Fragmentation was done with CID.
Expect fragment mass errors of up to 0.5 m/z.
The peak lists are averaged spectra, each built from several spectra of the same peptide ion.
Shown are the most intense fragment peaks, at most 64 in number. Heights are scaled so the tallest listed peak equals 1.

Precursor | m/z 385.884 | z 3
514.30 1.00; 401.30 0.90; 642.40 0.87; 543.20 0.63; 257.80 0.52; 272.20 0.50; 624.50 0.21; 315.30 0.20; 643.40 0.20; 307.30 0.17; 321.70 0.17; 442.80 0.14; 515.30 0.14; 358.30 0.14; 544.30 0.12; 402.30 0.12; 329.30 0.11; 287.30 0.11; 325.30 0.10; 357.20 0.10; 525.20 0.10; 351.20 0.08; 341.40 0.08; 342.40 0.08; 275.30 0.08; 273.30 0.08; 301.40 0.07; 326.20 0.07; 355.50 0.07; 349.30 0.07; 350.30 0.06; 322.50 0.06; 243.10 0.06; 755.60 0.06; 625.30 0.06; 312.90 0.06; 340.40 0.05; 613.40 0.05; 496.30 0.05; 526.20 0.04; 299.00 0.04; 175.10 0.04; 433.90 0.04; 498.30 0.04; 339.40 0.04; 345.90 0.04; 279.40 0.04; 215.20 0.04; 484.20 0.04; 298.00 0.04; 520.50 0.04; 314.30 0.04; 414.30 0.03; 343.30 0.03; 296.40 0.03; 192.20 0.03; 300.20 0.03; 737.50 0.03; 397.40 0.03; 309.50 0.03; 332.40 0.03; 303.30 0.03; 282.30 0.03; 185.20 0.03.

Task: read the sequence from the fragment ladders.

At charge 3+, a precursor m/z of 385.884 gives a neutral mass of 1154.630 Da.

y-ion series, C-terminus onward, starting at 19.018 (water plus a proton):
y1 175.10: +156.08 = R
y2 272.20: +97.10 = P
y3 401.30: +129.10 = E
y4 514.30: +113.00 = L/I
y5 613.40: +99.10 = V
From the final y ion to the whole peptide (MH+): 542.24 = an unassigned stretch

b series, N-terminal end first, starting from the mass of a proton (1.007):
b ion 414.30: +413.29 = an unassigned stretch
b ion 543.20: +128.90 = E
b ion 642.40: +99.20 = V
b ion 755.60: +113.20 = L/I
Last b ion to MH+ minus water: 382.03 = an unassigned stretch

Result: <413.29>EVLEPR, incomplete where a mass is shown. L is written for L/I.

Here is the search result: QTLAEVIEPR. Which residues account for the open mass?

QTLA accounts for the 413.29 gap (calc. 413.227).
The peptide's calculated mass is 1154.630 Da.

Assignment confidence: high, 99%
Explained peaks:
* 175.10 = y1+
* 257.80 = y4++
* 272.20 = y2+
* 307.30 = y5++
* 315.30 = a3+
* 321.70 = b6++
* 325.30 = b3-H2O+
* 401.30 = y3+
* 402.30 = y3+ isotope
* 414.30 = b4+
* 442.80 = b8++
* 496.30 = y4-H2O+
* 514.30 = y4+
* 515.30 = y4+ isotope
* 543.20 = b5+
* 544.30 = b5+ isotope
* 613.40 = y5+
* 642.40 = b6+
* 643.40 = b6+ isotope
* 755.60 = b7+